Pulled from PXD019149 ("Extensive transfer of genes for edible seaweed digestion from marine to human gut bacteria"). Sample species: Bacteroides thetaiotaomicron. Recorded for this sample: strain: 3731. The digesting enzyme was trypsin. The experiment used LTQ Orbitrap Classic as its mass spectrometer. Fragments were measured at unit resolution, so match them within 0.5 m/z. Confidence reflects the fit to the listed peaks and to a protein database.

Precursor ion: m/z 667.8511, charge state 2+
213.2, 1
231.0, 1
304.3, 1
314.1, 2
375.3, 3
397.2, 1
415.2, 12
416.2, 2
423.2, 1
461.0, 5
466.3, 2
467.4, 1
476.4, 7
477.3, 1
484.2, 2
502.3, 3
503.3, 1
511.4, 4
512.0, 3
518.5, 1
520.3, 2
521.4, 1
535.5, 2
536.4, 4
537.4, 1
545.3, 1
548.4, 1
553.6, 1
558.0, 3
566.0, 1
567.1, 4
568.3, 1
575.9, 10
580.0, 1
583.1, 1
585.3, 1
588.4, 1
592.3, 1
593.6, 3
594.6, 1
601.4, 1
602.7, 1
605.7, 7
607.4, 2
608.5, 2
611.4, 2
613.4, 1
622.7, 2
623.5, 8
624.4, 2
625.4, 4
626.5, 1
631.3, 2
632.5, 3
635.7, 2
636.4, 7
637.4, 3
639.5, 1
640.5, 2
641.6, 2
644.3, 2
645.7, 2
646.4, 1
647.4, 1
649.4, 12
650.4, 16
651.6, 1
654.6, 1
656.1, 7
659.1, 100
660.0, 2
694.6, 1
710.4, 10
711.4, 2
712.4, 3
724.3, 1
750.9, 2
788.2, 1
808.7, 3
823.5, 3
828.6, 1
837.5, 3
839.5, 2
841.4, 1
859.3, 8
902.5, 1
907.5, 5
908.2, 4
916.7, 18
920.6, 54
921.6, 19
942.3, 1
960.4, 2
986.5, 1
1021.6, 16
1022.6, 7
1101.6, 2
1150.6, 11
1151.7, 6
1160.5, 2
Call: AIETPISFTAER
Confidence: confident
Modified residues: none
Mass error: -0.1 ppm
Bonds covered: 9 of 11
Termini: one end was not made by the enzyme
Order taken from the database: A10-R12
Fragment ions: 314.1 is b3 | 375.3 is y3 | 415.2 is b4 | 416.2 is b4 isotope | 461.0 is y8++ | 476.4 is y4 | 477.3 is y4 isotope | 511.4 is y9++ | 575.9 is y10++ | 625.4 is b6 | 626.5 is b6 isotope | 632.5 is y11++ | 659.1 is prec-H2O++ | 710.4 is y6 | 711.4 is y6 isotope | 712.4 is b7 | 823.5 is y7 | 920.6 is y8 | 921.6 is y8 isotope | 1021.6 is y9 | 1022.6 is y9 isotope | 1150.6 is y10 | 1151.7 is y10 isotope